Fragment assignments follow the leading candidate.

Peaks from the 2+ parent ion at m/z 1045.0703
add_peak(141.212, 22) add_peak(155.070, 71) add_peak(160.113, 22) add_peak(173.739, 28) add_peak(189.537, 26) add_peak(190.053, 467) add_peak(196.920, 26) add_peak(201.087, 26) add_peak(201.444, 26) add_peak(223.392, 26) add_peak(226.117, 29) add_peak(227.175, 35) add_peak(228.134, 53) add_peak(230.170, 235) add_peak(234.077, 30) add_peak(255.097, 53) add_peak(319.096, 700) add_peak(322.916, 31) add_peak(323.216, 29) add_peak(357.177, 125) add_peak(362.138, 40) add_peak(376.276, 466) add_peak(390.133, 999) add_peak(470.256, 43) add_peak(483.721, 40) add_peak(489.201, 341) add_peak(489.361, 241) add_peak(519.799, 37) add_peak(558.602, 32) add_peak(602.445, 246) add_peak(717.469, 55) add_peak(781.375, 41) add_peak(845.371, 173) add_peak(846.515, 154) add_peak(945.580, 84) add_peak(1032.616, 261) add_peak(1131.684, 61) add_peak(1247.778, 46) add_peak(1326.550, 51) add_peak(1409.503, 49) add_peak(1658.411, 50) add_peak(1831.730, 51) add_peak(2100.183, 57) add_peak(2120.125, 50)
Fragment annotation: 376.276 y1 +K[TMT6plex] | 489.361 y2 +L | 602.445 y3 +L | 717.469 y4 +D | 846.515 y5 +E | 945.580 y6 +V | 1032.616 y7 +S | 1131.684 y8 +V | 190.053 b1 +[Acetyl]-M[Oxidation] | 319.096 b2 +E | 390.133 b3 +A | 489.201 b4 +V | 845.371 b7 +LNE | 255.097 b2-CH4SO | 781.375 b7-CH4SO | 362.138 a3 | 201.087 internal EA | 227.175 internal LL | 228.134 internal LN | 357.177 internal LNE | 230.170 whole tag
Interpretation: [Acetyl]-M[Oxidation]EAVLNELVSVEDLLK[TMT6plex] 99%
Precursor error: +1.6 ppm
Intensity explained: 85%
Bonds covered: 13 of 15
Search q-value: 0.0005
From protein: Mitochondrial fission 1 protein (FIS1, Q9Y3D6)
Location: 1-16
Taxon: Homo sapiens
Neutral mass: 2088.126 Da

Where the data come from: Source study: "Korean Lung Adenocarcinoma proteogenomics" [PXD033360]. Sampled organism(s): Homo sapiens. Experimental condition: material: lung tissue; clinical group: never-smoker lung adenocarcinoma without EGFR or ALK alteration; extract: tryptic peptides, high-pH reversed-phase fraction, global proteome; fraction: 2. Enzyme used for proteolysis: trypsin. MS/MS on Q Exactive, fragmentation by HCD.